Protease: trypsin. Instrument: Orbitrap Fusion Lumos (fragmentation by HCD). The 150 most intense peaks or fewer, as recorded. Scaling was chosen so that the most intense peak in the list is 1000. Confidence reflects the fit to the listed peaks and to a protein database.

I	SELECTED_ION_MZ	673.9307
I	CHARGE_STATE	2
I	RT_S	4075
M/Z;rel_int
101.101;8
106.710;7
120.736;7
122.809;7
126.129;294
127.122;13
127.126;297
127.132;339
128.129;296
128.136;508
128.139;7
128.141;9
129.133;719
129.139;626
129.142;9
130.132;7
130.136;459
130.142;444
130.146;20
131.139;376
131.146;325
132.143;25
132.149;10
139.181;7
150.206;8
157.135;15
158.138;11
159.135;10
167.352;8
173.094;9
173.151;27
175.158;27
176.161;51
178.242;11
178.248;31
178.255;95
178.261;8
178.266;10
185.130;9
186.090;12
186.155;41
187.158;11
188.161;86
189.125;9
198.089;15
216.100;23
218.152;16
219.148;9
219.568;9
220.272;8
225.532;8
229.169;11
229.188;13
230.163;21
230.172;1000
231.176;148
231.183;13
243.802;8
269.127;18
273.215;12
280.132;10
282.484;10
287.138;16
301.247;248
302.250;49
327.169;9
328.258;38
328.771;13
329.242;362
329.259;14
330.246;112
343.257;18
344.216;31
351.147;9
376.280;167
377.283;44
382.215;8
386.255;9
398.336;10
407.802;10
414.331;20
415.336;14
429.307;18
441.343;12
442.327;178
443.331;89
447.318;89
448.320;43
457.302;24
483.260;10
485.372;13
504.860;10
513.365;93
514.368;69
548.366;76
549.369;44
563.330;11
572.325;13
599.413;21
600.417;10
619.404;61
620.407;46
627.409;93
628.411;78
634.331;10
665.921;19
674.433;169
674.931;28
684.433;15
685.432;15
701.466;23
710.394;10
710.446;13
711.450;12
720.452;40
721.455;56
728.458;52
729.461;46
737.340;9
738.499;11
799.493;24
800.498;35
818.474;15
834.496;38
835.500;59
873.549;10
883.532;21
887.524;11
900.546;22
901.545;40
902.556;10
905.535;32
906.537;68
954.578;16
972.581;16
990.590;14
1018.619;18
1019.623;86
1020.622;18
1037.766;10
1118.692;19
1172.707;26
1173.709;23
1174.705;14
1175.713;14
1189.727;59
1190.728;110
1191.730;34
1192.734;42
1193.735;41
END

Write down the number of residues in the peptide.
9 residues long.

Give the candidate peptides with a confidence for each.
* [TMT6plex]-VLANTATAK[TMT6plex], probability 99%

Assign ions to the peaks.
376.280: y1
447.318: y2
548.366: y3
619.404: y4
720.452: y5
834.496: y6
905.535: y7
1018.619: y8
329.242: b1
442.327: b2
513.365: b3
627.409: b4
728.458: b5
799.493: b6
900.546: b7
429.307: y2-H2O
887.524: y7-H2O
710.446: b5-H2O
301.247: a1
414.331: a2
485.372: a3
599.413: a4
269.127: internal ANT-H2O
287.138: internal ANT
230.172: intact tag
126.129: reporter
127.122: reporter
127.126: reporter
127.132: reporter
128.129: reporter
128.136: reporter
128.139: reporter
128.141: reporter
129.133: reporter
129.139: reporter
129.142: reporter
130.132: reporter
130.136: reporter
130.142: reporter
130.146: reporter
131.139: reporter
131.146: reporter
132.143: reporter M+1
132.149: reporter M+1
231.176: intact tag M+1
302.250: a1 M+1
330.246: b1 M+1
377.283: y1 M+1
443.331: b2 M+1
448.320: y2 M+1
549.369: y3 M+1
600.417: a4 M+1
620.407: y4 M+1
628.411: b4 M+1
729.461: b5 M+1

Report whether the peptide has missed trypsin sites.
Count: 0.

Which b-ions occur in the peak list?
b1, b2, b3, b4, b5, b6 and b7.

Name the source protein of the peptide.
Quaternary amine transport ATP-binding protein (Dhaf_2804, B8FXA9), residues 321 to 329.